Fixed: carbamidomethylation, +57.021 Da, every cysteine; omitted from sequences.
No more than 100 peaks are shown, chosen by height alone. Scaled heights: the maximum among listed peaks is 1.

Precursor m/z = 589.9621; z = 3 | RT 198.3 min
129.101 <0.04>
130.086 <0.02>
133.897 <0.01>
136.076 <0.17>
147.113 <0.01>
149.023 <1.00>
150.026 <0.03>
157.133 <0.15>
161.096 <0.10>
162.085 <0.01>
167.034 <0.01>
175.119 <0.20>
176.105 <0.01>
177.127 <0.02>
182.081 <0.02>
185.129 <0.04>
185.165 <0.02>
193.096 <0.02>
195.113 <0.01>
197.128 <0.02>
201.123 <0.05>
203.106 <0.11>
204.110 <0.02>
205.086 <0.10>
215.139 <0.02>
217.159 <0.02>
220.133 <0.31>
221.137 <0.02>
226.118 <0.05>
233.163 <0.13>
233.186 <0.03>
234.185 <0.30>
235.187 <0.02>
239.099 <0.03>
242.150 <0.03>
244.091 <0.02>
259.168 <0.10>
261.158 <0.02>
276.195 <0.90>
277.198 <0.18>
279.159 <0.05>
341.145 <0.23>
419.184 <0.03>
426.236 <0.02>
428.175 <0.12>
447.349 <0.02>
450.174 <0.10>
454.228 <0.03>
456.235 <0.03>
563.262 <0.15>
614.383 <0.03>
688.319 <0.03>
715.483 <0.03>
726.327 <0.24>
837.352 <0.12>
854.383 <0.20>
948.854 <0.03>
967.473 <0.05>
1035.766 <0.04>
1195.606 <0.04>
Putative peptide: FLSPQDIIQYLCDR
Reliability: near certain
Modifications: only the fixed ones | Chemical formula: C79H122N20O24S | Monoisotopic mass: 1766.8662 Da | Error: -1.0 ppm | Explained intensity: 30% | Backbone bonds with an ion: 8 of 13 | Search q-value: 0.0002 | Organism: Schistosoma mansoni | Order not shown by the fragments: F1-L2, S3-D6, C12-D13
Peak assignments:
- y1, 175.119
- y3, 450.174
- y4, 563.262
- y5, 726.327
- y6, 854.383
- y7, 967.473
- b2, 261.158
- b6, 688.319
- y6-NH3, 837.352
- y6-NH3++, 419.184
- a2, 233.163
- int(PQD), 341.145
- int(LSPQ), 426.236
- int(SPQD), 428.175
- int(PQDI), 454.228
- imm Y, 136.076

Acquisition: The sample originates from Schistosoma mansoni. Conditions of this sample: material: male head; time: adult, 45 days after mouse infection; sex: male. Proteolytic enzyme: trypsin.